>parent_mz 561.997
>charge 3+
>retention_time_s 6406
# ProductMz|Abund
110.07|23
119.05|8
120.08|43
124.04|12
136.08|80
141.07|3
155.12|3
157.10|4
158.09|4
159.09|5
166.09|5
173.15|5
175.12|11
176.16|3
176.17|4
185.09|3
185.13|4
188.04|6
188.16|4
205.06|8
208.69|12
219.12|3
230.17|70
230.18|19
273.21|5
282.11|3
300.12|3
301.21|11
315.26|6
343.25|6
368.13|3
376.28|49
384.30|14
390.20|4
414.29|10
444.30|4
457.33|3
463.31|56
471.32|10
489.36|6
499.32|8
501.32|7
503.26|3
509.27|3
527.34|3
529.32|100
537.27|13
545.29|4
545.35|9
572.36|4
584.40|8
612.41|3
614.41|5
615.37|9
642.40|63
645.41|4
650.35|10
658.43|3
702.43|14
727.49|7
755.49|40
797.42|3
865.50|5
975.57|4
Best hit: (tmt)-ALDLLYGM(ox)VSK(tmt)
Probability correct: 0.99
Not ruled out: nothing close
Modified residues: a TMT 6/10/11-plex tag on the N-terminus, oxidation on M8 and a TMT 6/10/11-plex tag on K11
Calculated monoisotopic mass: 1682.9683 Da
Explained intensity: 63%
Cleavages seen: 8 of 10
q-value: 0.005
Observed mass: 1682.969 Da
Residues the ladder does not order: Y6-G7, M8-V9
Fragment matches:
- imm. Y, 136.08
- internal GM(ox), 205.06
- intact tag, 230.17
- a1+, 273.21
- b1+, 301.21
- internal YGM(ox), 368.13
- y1+, 376.28
- b2+, 414.29
- y2+, 463.31
- a3+, 501.32
- b3+, 529.32
- y3-NH3+, 545.35
- a4+, 614.41
- b4+, 642.40
- y4-CH4SO+, 645.41
- y5-CH4SO+, 702.43
- a5+, 727.49
- b5+, 755.49
- y6-CH4SO+, 865.50
- b7+, 975.57

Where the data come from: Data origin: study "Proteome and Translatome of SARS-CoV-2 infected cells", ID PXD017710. The sample is from Homo sapiens. Protease used: trypsin. Data were collected with HCD fragmentation on Q Exactive HF.